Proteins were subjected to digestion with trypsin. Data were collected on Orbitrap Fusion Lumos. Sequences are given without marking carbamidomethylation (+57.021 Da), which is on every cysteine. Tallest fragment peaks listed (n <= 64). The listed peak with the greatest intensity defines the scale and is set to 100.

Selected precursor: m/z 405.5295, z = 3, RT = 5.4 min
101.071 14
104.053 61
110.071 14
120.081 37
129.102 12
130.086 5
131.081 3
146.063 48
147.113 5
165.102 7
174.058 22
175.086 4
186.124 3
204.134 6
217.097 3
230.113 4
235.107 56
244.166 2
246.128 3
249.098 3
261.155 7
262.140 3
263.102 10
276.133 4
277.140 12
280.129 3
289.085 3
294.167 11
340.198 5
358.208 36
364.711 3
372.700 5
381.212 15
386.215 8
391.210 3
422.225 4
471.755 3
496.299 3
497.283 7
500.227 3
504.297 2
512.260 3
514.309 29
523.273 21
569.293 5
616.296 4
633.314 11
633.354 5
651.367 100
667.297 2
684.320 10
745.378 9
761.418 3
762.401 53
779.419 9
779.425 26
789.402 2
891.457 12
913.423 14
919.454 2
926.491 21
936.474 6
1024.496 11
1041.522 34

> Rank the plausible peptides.
(+42.01)-MDFQHRPGGK - confident

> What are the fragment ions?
[(147.113, "y1"), (204.134, "y2"), (261.155, "y3"), (131.081, "y3^2"), (358.208, "y4"), (514.309, "y5"), (651.367, "y6"), (779.425, "y7"), (926.491, "y8"), (1041.522, "y9"), (174.058, "b1"), (289.085, "b2"), (129.102, "y1-H2O"), (130.086, "y1-NH3"), (186.124, "y2-H2O"), (340.198, "y4-H2O"), (497.283, "y5-NH3"), (762.401, "y7-NH3"), (1024.496, "y9-NH3"), (512.260, "y9-H2O^2"), (146.063, "a1"), (235.107, "int DF-CO"), (263.102, "int DF"), (276.133, "int FQ"), (294.167, "int HR"), (422.225, "int QHR"), (569.293, "int FQHR"), (101.071, "immonium Q"), (104.053, "immonium M"), (110.071, "immonium H"), (120.081, "immonium F")]

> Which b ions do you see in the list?
b1 and b2.

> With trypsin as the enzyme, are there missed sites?
None were missed.

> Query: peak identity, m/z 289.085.
What appears at m/z 289.085 is b2, namely the first 2 residues (MD), charge 1+.